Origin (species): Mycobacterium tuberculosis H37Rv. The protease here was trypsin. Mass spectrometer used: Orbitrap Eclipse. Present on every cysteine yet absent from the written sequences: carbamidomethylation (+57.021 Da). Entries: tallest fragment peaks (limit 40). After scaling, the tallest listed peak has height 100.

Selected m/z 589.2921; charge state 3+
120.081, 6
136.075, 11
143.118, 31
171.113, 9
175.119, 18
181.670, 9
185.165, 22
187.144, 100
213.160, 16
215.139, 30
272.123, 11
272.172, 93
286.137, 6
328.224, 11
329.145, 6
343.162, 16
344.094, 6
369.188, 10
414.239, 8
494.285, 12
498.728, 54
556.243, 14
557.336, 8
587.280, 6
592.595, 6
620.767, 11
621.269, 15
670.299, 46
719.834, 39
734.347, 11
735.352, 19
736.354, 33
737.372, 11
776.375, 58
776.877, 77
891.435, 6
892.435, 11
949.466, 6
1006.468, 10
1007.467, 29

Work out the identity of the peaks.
{"y1": 175.119, "y3": 494.285, "y5": 737.372, "y5^2": 369.188, "y8^2": 498.728, "y9^2": 556.243, "y10^2": 620.767, "y11^2": 670.299, "y12^2": 719.834, "y13^2": 776.375, "b2": 215.139, "b3": 328.224, "a2": 187.144, "int. LV-CO": 185.165, "int. LV": 213.160, "imm. Y": 136.075, "y10^2 iso1": 621.269, "y13^2 iso1": 776.877}

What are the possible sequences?
* TILVVEDGSDQDYRR (probable, 90%)

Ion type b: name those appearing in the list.
b2 and b3.

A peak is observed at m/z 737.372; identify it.
The ion y5 accounts for m/z 737.372: the last 5 residues (QDYRR), charge 1+.

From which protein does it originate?
Medium/long-chain-fatty-acid--CoA/3-oxocholest-4-en-26-oate--CoA ligase (fadD19, P9WQ51), residues 128 to 142.